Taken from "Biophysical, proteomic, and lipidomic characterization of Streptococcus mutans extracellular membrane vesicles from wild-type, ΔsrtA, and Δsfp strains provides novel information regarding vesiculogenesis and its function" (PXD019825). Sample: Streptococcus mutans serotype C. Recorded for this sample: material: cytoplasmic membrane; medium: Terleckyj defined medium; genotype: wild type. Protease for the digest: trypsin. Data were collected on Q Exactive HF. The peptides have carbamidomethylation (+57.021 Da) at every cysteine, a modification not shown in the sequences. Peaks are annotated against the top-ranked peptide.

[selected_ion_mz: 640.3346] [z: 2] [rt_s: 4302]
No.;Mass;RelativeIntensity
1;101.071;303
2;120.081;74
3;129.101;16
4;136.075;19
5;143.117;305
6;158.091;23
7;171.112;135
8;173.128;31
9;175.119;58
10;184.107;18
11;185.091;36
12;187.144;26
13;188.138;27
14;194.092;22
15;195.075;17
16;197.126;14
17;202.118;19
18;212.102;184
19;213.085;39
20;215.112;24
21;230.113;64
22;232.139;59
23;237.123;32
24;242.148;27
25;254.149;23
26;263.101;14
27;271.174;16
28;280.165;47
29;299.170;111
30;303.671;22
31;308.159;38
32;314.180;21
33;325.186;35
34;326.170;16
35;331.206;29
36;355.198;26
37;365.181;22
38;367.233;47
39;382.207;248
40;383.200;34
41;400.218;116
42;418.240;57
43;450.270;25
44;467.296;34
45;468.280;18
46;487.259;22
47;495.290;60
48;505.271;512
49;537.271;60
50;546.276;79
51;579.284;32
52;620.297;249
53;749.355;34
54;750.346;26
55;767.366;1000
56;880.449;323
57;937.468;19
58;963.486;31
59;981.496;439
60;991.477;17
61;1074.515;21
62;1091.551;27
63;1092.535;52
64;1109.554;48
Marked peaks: {"Imm-Q": 101.07, "Imm-F": 120.08, "a2": 143.12, "y1-NH3": 158.09, "b2": 171.11, "y1": 175.12, "internal-QT-CO": 202.12, "internal-QT-H2O": 212.10, "y2-NH3": 215.11, "internal-QT": 230.11, "y2": 232.14, "internal-LQ": 242.15, "internal-FD": 263.10, "a3": 271.17, "b3": 299.17, "y3-NH3": 314.18, "y3": 331.21, "b4-H2O": 382.21, "b4": 400.22, "y4": 418.24, "y5-H2O": 487.26, "b5-H2O": 495.29, "y5": 505.27, "y10-H2O(2+)": 546.28, "y6": 620.30, "y7-H2O": 749.36, "y7-NH3": 750.35, "y7": 767.37, "y8": 880.45, "y9-H2O": 963.49, "y9": 981.50, "y10-H2O": 1091.55, "y10-NH3": 1092.54, "y10": 1109.55}
Top hit: GLQTIFDSSVGR (confidence 0.99)
Mods: none | Precursor error: -1.7 ppm | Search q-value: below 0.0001 | Protein's organism: Streptococcus mutans